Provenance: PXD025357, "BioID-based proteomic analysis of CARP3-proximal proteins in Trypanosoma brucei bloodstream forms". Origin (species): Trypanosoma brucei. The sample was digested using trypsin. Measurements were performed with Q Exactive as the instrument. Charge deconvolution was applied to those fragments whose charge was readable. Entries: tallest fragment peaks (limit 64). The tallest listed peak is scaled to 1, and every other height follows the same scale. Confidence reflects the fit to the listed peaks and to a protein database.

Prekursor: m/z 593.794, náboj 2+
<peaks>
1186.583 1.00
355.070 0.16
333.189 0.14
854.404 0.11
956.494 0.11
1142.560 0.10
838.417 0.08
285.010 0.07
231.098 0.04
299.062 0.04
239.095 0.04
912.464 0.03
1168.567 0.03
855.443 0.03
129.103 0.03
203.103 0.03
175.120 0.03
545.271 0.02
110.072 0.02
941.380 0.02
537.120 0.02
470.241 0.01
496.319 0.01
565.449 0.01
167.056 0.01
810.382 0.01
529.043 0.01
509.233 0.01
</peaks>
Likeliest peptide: TETPGRPDTGR
Probability correct: 0.99
Mods: none | Elemental formula: C47H79N17O19 | Theoretical neutral mass: 1185.5738 Da | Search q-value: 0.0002 | Organism: Trypanosoma brucei | Order not fixed by the main ion series: T1-E2, P4-R6, P7-D8, T9-G10
Ion assignments: 175.120 is y1 | 203.103 is a2 | 231.098 is b2 | 333.189 is y3 | 470.241 is y9-NH3++ | 545.271 is y5 | 838.417 is y8-NH3 | 854.404 is b8 | 855.443 is y8 | 956.494 is y9 | 1186.583 is p